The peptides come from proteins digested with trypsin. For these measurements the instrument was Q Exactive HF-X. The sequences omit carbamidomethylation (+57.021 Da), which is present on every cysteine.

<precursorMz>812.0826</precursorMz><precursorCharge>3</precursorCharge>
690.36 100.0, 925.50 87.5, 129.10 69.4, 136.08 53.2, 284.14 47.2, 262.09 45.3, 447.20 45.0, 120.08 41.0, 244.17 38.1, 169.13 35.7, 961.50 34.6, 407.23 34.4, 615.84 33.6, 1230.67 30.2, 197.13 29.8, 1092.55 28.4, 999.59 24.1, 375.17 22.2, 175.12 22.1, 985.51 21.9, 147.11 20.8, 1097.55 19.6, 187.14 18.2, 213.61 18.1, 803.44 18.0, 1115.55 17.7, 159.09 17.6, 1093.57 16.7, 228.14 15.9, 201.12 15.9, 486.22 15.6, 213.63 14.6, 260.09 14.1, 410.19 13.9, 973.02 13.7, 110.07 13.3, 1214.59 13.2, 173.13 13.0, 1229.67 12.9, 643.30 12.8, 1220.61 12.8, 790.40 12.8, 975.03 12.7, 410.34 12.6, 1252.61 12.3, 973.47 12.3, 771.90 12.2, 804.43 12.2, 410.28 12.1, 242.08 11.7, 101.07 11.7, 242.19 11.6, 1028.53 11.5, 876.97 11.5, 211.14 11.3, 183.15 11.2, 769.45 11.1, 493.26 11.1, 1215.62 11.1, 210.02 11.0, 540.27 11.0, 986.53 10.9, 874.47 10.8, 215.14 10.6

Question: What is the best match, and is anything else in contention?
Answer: LKGVELEDGSSVQMSAIPWYPK [0.99]

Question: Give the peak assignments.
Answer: 147.11 = y(1), 244.17 = y(2), 407.23 = y(3), 690.36 = y(5), 803.44 = y(6), 874.47 = y(7), 961.50 = y(8), 1092.55 = y(9), 1220.61 = y(10), 242.19 = b(2), 769.45 = b(7), 1028.53 = b(10), 1115.55 = b(11), 129.10 = y(1)-18, 1097.55 = b(11)-18, 242.08 = int DGS-18, 260.09 = int DGS, 447.20 = int PWY, 101.07 = Imm-Q, 136.08 = Imm-Y, 159.09 = Imm-W

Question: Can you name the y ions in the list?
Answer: y1, y2, y3, y5, y6, y7, y8, y9 and y10.

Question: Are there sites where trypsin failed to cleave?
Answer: 1 left uncut: after K2.